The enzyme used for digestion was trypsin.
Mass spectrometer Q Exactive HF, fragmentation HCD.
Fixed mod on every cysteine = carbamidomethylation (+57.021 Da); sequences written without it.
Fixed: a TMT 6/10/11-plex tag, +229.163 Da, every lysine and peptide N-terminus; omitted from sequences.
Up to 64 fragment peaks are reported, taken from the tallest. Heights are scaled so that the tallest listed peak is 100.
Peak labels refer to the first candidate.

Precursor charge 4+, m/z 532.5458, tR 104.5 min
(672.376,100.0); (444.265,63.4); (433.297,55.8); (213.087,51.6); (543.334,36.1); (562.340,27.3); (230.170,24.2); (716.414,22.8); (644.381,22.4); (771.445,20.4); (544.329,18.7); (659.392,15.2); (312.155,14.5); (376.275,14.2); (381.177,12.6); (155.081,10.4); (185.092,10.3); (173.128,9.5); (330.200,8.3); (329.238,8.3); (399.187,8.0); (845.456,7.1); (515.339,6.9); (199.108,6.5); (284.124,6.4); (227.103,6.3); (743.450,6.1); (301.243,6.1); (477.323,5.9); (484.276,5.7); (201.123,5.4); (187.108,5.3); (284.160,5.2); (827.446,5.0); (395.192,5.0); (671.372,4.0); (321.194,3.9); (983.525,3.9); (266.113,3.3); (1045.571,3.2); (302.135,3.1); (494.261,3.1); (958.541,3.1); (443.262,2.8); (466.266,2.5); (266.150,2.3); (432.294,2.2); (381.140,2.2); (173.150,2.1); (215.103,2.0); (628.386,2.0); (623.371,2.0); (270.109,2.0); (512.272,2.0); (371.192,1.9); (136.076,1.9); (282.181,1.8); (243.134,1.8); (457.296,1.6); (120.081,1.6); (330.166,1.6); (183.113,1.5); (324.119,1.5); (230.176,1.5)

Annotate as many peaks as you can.
376.275 (y1 +K), 433.297 (y2 +G), 562.340 (y3 +E), 659.392 (y4 +P), 330.200 (y4^2), 716.414 (y5 +G), 845.456 (y6 +E), 958.541 (y7 +L), 1045.571 (y8 +S), 329.238 (b1 +V), 444.265 (b2 +D), 543.334 (b3 +V), 672.376 (b4 +E), 771.445 (b5 +V), 983.525 (b7 +PD), 544.329 (y3-H2O), 321.194 (y4-H2O^2), 827.446 (y6-H2O), 301.243 (a1), 515.339 (a3), 644.381 (a4), 743.450 (a5), 155.081 (internal GP), 173.128 (internal SL-CO), 183.113 (internal SL-H2O), 185.092 (internal PD-CO), 187.108 (internal VS), 199.108 (internal PE-CO), 201.123 (internal SL), 213.087 (internal PD), 215.103 (internal DV), 227.103 (internal PE), 243.134 (internal LE), 266.113 (internal EGP-H2O), 284.124 (internal EGP), 302.135 (internal DVS), 312.155 (internal VPD), 330.166 (internal SLE), 399.187 (internal PDVS), 512.272 (internal PDVSL), 230.170 (intact tag)

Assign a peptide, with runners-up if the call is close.
VDVEVPDVSLEGPEGK
Estimated confidence: 0.99
Not ruled out: none

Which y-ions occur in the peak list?
y1, y2, y3, y4, y5, y6, y7 and y8.